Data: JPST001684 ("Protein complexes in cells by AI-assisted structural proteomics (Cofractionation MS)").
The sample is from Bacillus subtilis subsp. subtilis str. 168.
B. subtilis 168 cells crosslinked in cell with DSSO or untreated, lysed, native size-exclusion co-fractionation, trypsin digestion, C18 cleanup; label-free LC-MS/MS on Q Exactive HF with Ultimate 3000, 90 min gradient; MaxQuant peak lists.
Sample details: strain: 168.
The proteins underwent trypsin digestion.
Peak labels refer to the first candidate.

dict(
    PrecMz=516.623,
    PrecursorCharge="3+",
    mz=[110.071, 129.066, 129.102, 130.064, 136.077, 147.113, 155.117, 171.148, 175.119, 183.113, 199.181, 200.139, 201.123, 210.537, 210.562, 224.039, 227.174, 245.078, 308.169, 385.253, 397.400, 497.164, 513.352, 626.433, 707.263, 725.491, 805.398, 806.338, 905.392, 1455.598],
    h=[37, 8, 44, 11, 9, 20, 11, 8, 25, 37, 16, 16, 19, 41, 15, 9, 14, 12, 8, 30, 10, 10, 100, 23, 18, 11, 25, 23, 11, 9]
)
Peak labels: [(147.113, "y1 +K"), (513.352, "y4 +PLR"), (626.433, "y5 +L"), (725.491, "y6 +V"), (129.102, "y1-H2O"), (707.263, "b6-NH3"), (806.338, "b7-NH3"), (905.392, "b8-NH3"), (200.139, "a2"), (245.078, "internal DE"), (497.164, "internal DEHD"), (110.071, "Imm-H")]
Interpretation: QVDEHDVVLPLRK [fairly confident, 90%]
Mods: none; Calculated monoisotopic mass: 1546.8467 Da; Intensity explained: 52%; Bonds covered: 4 of 12; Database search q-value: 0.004; Protein: Stage 0 sporulation protein YaaT (yaaT, P37541); Taxon: Bacillus subtilis; Measured neutral mass: 1546.847 Da